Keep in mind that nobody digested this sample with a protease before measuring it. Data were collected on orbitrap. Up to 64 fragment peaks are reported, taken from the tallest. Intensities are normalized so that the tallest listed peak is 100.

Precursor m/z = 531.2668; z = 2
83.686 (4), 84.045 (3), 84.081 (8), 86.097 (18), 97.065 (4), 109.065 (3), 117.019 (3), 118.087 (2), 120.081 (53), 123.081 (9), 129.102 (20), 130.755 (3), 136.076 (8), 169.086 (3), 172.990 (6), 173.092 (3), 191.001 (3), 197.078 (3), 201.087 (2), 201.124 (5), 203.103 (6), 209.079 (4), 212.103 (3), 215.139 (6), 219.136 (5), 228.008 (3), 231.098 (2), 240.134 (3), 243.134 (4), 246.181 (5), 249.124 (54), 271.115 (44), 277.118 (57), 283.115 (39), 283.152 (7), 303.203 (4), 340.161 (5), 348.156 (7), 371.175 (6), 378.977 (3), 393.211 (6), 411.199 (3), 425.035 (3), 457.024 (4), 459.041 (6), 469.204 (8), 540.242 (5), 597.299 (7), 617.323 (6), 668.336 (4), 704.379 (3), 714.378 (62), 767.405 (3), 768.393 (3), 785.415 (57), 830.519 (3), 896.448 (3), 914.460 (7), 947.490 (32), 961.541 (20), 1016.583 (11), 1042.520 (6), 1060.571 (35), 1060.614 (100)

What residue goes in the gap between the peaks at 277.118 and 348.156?
With a residue mass of 71.037, alanine (A) matches the gap of 71.038.

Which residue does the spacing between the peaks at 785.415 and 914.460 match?
The match is glutamate (E): gap 129.045, residue mass 129.043.

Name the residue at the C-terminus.
Residue: valine (V).

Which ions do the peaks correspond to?
118.09  y1
246.18  y2
617.32  y5
714.38  y6
785.42  y7
393.21  y7 2+
914.46  y8
277.12  b2
348.16  b3
767.41  y7-H2O
768.39  y7-NH3
896.45  y8-H2O
249.12  a2
340.16  int PNQ
411.20  int APNQ
469.20  int PNQE
597.30  int PNQEK
84.05  imm(E-H2O)
84.08  imm(K-NH3)
120.08  imm(F)

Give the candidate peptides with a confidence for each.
{"FEAPNQEKV": "99%"}

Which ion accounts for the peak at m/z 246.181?
m/z 246.181 corresponds to y2, i.e. the last 2 residues (KV), charge 1+.

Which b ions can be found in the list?
b2 and b3.